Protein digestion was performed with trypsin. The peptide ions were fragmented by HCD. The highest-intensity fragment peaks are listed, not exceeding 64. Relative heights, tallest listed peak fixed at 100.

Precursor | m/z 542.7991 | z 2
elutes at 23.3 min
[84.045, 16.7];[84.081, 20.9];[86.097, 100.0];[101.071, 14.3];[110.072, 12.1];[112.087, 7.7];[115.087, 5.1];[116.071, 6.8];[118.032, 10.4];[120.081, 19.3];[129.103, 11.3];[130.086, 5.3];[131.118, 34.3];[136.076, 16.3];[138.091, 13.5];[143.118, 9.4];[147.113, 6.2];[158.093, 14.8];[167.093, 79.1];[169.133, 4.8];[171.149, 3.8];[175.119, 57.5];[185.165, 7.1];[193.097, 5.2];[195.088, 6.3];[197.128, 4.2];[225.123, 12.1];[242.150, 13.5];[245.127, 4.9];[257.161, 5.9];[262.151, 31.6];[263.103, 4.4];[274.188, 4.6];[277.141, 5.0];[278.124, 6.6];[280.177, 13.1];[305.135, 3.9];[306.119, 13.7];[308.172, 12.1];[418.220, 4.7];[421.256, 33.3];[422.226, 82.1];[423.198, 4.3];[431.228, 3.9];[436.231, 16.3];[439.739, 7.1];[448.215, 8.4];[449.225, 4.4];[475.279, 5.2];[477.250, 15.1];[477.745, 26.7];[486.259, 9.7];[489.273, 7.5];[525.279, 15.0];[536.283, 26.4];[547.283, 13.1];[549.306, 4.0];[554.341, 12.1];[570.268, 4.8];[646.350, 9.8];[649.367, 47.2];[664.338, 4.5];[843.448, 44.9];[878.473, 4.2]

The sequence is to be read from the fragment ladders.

Precursor m/z 542.7991, charge 2+, neutral mass 1083.584 Da.

The y series goes from the C-terminus, and its starting value is water plus a proton (19.018):
y1 175.119: +156.101 = R
y2 274.188: +99.069 = V
y3 421.256: +147.068 = F
y4 536.283: +115.027 = D
y5 649.367: +113.084 = L/I
y6 843.448: +194.081 = H(+57.02)
The whole peptide (MH+) lies 241.14 above the last y ion, matching a gap that could be L/I + Q

b series read N-terminus first; origin at a proton (1.007):
b2 242.150: +241.143 = a gap that could be L/I + Q
b3 436.231: +194.081 = H(+57.02)
b5 664.338: +228.107 = a gap that could be D + L/I, or E + V, or M + P
Last b -> MH+ - H2O (whole peptide): 402.24 = an open gap

Partial sequence: [241.143]H[+57.0215]LDFVR. Any L could be I.

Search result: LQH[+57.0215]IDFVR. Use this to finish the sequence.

- LQ: calculated 241.143, observed 241.143
The whole peptide comes to 1083.583 Da, against 1083.584 measured.

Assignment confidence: fairly high, 90%
Marked peaks:
immonium Q-NH3: 84.045
immonium L/I: 86.097
immonium Q: 101.071
immonium H: 110.072
immonium R-NH3: 112.087
immonium F: 120.081
y1-NH3: 158.093
y1: 175.119
b2-NH3: 225.123
b2: 242.150
y2-NH3: 257.161
DF internal: 263.103
y2: 274.188
H[+57.0215]I-CO internal: 280.177
H[+57.0215]I internal: 308.172
b3-H2O: 418.220
y3: 421.256
y6^2+: 422.226
H[+57.0215]ID internal: 423.198
b3: 436.231
y7-H2O^2+: 477.250
y7-NH3^2+: 477.745
y7^2+: 486.259
y4: 536.283
H[+57.0215]IDF internal: 570.268
y5: 649.367
b5: 664.338
y6: 843.448